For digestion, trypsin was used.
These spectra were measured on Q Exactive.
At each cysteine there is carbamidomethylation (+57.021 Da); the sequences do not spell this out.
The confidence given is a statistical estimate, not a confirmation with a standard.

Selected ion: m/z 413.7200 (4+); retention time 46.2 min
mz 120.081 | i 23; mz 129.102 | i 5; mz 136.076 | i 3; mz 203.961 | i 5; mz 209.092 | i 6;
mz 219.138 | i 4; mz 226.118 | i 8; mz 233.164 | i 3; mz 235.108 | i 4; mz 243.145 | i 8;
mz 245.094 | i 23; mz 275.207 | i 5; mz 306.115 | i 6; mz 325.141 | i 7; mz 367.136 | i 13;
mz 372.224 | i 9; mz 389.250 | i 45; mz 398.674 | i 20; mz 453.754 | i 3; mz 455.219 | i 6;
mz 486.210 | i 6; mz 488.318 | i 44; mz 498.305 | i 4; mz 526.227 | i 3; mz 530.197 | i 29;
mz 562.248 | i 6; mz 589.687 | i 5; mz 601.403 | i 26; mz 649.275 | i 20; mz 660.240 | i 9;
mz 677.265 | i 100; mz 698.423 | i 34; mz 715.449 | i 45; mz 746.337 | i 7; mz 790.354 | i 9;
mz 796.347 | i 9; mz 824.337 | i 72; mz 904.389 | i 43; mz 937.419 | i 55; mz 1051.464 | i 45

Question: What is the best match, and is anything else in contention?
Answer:
1. FDNHYFINLVNKK: 0.99

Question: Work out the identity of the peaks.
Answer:
120.081  imm(F)
129.102  y1-H2O
136.076  imm(Y)
235.108  a2
243.145  internal NK
245.094  b2-H2O
275.207  y2
367.136  internal DNH
372.224  y3-NH3
389.250  y3
488.318  y4
530.197  internal DNHY
601.403  y5
649.275  a5
660.240  b5-NH3
677.265  b5
698.423  y6-NH3
715.449  y6
824.337  b6
937.419  b7
1051.464  b8

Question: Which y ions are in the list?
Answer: y2, y3, y4, y5 and y6.